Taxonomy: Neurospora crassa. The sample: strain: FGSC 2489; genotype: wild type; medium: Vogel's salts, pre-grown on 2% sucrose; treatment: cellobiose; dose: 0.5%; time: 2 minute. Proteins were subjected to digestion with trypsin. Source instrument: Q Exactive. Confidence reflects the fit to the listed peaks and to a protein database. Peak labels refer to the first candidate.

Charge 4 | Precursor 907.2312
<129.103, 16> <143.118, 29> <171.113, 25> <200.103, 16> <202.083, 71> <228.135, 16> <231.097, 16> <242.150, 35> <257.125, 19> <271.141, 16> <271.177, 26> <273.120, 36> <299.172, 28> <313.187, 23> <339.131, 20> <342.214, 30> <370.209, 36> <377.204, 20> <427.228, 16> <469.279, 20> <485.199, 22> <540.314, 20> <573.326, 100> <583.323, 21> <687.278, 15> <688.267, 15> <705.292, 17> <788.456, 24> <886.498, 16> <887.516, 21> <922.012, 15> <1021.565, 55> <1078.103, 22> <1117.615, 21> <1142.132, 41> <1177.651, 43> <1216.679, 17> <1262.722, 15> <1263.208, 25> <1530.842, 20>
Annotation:
377.204	y3
573.326	y5
788.456	y7
887.516	y8
1117.615	y10
1216.679	y11
1530.842	y14
886.498	y17^2
922.012	y18^2
1021.565	y21^2
1078.103	y22^2
1142.132	y24^2
1177.651	y25^2
1262.722	y27^2
202.083	b2
273.120	b3
705.292	b7
129.103	y1-18
342.214	y6-18^2
485.199	b5-18
687.278	b7-18
688.267	b7-17
143.118	int AV-28
171.113	int AV
200.103	int AGA
228.135	int AVG
231.097	int TE
242.150	int AGI
271.141	int GAAA
299.172	int AVGA
313.187	int SKP
Shortlist:
1) SNATEMAVGAGIAVAGALGAAAAAVADKVTEVSKPVTEK | probable, 90%
PTMs: none
Theoretical neutral mass: 3624.9033 Da
Mass error: -2.1 ppm
Explained intensity: 81%
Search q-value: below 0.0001
Precursor neutral mass: 3624.896 Da
Residues the ladder does not order: S1-N2, T4-A7, V8-I12, A13-V14, G16-A17, G19-A21, A23-V25, A26-K28, T30-E31, S33-K34, P35-V36, T37-K39